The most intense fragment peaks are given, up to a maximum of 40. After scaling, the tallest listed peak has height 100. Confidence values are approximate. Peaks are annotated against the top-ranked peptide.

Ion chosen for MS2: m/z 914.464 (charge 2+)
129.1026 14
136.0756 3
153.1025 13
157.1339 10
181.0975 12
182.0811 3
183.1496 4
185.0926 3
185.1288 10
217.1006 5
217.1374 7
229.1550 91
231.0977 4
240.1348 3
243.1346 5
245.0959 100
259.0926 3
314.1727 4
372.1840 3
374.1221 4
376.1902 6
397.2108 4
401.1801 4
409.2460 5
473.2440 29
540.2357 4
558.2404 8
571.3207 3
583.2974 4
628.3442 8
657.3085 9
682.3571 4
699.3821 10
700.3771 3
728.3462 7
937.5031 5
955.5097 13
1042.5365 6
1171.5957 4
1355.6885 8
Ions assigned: y2 (229.1550), y3 (376.1902), y4 (473.2440), b2 (185.1288), b3 (314.1727), b5 (558.2404), b6 (657.3085), b7 (728.3462), b9 (955.5097), b10 (1042.5365), b14 (1355.6885), y4-CH4SO (409.2460), b5-H2O (540.2357), b9-H2O (937.5031), a2 (157.1339), internal PM[Oxidation]-CO (217.1006), internal EE-CO (231.0977), internal LE (243.1346), internal PM[Oxidation] (245.0959), internal EE (259.0926), internal EED (374.1221)
Proposed sequence: ALEEDVAKVSGGAQPM[Oxidation]PL
Confidence: confident
Alternatives: none close
Modifications: oxidation on M16; Formula: C78H130N20O28S; Share of listed intensity explained: 75%; Bonds covered: 10 of 17; Neutral mass: 1826.913 Da; Stretches of unproven order: A1-L2, E4-D5, K8-V9, G11-Q14, P17-L18

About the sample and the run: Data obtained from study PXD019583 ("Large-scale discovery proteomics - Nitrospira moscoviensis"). Material from Nitrospira moscoviensis was analysed. Deep discovery proteomics of the nitrite-oxidizing bacterium Nitrospira moscoviensis grown on nitrite in a membrane bioreactor, to confirm expression of a genome-scale metabolic model. A soluble/whole-cell protein digest was split into 8 high pH reversed-phase fractions, and a membrane protein fraction was digested with five protease schemes; each was injected in duplicate. Recorded for this sample: strain: M-1; genome: NZ_CP011801.1; material: cells; medium: NOB mineral salts medium with nitrite; setting: membrane bioreactor, steady state; extract: membrane protein fraction (DDM solubilised). Proteins were cut into peptides with chymotrypsin. The measurements were made on Q Exactive.